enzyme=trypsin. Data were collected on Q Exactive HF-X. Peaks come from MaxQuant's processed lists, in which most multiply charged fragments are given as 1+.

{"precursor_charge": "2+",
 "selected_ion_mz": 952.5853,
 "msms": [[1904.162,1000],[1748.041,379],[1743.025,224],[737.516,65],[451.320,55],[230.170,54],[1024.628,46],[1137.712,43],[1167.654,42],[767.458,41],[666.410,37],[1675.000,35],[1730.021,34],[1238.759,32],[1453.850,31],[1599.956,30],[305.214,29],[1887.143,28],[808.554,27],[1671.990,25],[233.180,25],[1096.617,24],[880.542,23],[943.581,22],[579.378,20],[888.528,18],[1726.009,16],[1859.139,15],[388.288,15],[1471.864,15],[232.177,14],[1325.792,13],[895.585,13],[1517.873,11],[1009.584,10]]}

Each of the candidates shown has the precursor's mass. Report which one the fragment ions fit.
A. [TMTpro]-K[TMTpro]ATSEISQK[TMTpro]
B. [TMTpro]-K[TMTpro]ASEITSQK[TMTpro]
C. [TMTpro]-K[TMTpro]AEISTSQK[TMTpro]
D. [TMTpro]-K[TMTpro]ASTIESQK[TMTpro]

Candidate B.

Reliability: very strong
Labelled peaks:
prec+: 1904.162
b1+: 737.516
y1+: 451.320
b4+: 1024.628
b5+: 1137.712
y8+: 1167.654
y4+: 767.458
y3+: 666.410
b6+: 1238.759
b8+: 1453.850
cleaved tag: 305.214
b2+: 808.554
y7+: 1096.617
y5+: 880.542
prec-H2O++: 943.581
y2+: 579.378
b7+: 1325.792
b3+: 895.585
y6+: 1009.584